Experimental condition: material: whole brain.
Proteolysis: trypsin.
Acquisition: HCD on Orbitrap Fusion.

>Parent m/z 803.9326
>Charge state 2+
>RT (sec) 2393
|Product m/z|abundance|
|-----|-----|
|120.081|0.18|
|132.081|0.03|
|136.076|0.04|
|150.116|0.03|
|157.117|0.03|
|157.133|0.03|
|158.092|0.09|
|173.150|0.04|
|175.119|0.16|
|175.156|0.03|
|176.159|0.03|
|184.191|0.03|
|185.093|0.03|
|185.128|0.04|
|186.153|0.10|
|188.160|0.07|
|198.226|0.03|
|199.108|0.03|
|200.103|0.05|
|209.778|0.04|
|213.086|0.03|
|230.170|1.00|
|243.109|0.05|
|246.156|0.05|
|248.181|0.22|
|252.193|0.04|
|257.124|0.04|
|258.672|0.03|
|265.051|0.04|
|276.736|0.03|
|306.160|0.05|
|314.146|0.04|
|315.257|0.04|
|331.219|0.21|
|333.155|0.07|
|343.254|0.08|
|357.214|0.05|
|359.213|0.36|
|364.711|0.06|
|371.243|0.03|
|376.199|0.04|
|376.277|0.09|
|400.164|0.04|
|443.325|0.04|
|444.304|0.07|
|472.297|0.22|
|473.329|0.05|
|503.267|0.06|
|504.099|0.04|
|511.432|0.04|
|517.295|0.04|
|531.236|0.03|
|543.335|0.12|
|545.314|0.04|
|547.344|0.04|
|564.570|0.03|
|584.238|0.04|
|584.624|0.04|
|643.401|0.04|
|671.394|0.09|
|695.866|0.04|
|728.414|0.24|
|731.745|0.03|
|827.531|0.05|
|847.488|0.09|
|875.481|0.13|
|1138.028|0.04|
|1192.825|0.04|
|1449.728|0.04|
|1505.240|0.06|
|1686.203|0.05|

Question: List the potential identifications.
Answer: [TMT6plex]-ELAQGFLANQMR
Reliability: 99%

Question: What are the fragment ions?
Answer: tag ion 230.17, b(1) 359.21, b(5) 728.41, b(2) 472.30, a(1) 331.22, imm. F 120.08, y(1) 175.12, b(6) 875.48, b(3) 543.34, a(6) 847.49, b(4) 671.39, y(1)-NH3 158.09, int(QGF) 333.16, a(2) 444.30, y(2) 306.16, a(4) 643.40, int(AQG) 257.12, int(ANQ) 314.15, y(4)-NH3 531.24

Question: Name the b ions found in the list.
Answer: b1, b2, b3, b4, b5 and b6.

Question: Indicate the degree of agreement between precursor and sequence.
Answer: Compared with the calculated m/z (803.9323), the error amounts to +0.4 ppm.